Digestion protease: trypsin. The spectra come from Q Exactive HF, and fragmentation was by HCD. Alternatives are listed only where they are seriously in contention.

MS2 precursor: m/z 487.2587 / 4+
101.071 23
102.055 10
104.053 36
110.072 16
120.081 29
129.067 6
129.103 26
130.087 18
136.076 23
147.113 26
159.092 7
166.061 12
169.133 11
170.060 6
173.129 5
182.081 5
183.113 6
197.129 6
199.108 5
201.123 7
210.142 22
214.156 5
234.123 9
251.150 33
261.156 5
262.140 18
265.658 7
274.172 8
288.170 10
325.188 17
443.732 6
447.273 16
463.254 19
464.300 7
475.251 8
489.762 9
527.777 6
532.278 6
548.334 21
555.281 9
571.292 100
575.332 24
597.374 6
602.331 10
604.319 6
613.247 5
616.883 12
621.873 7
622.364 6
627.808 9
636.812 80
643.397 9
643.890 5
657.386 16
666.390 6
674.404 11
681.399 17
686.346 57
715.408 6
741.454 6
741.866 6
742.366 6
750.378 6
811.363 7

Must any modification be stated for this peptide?
None to report.

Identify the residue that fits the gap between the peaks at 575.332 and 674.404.
gap=99.072; residue=valine (V); residue mass=99.068

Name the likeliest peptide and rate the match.
IHPVQVMSEFRGRQVY
Chance of being right: 99%

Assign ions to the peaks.
immonium Q = 101.071 | immonium E = 102.055 | immonium M = 104.053 | immonium H = 110.072 | immonium F = 120.081 | immonium Y = 136.076 | PV-CO internal = 169.133 | y1 = 182.081 | PV internal = 197.129 | b2 = 251.150 | b5^2+ = 288.170 | PVQ internal = 325.188 | b4 = 447.273 | y7^2+ = 463.254 | y8^2+ = 527.777 | y9^2+ = 571.292 | b5 = 575.332 | y10-H2O^2+ = 627.808 | y10^2+ = 636.812 | b6 = 674.404 | y11^2+ = 686.346 | y12-NH3^2+ = 741.866 | y12-NH3^2+ M+1 = 742.366 | y12^2+ = 750.378

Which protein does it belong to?
Catenin alpha-3 (Ctnna3, Q65CL1), residues 880 to 895.